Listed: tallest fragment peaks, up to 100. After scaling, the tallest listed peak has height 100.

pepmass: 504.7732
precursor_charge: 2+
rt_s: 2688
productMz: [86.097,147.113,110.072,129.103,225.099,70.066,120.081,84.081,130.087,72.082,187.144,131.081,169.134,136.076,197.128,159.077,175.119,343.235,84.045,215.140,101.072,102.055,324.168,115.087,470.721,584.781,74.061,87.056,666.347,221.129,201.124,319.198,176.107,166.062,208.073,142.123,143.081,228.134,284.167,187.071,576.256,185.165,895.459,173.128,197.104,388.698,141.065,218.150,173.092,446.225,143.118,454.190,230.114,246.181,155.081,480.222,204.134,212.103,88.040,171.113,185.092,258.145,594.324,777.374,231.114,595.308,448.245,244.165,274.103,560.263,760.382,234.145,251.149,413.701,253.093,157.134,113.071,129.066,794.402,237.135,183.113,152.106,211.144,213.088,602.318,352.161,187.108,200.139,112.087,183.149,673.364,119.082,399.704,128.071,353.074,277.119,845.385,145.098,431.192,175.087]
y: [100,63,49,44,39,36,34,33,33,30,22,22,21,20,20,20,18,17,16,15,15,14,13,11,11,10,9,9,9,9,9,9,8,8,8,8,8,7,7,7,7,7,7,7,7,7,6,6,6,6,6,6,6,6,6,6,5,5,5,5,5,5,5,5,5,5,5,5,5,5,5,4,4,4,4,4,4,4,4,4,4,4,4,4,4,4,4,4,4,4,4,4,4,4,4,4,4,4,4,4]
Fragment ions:
74.061  Imm-T
84.045  Imm-E-18
84.081  Imm-K-17
86.097  Imm-L/I
101.072  Imm-Q
102.055  Imm-E
120.081  Imm-F
129.103  y1-18
130.087  y1-17
147.113  y1
187.144  a2
197.128  b2-18
200.139  y2-18
201.124  y2-17
215.140  b2
218.150  y2
319.198  y3
388.698  y7-18^2+
448.245  y4
595.308  y5
666.347  y6
777.374  y7-17
794.402  y7
895.459  y8
Plausible peptides:
#1 LTQAFETAK (prob. 99%)
Modifications: none; Formula: C45H73N11O15; Error: +3.1 ppm; Matched intensity: 43%; Bond coverage: 8 of 8; Residues whose order the peaks leave open: none

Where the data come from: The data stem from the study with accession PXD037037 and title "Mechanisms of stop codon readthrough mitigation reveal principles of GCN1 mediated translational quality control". Species in the dataset: Caenorhabditis elegans and Homo sapiens. Cleaved with trypsin. Fragment spectra were generated by HCD and measured on Q Exactive HF.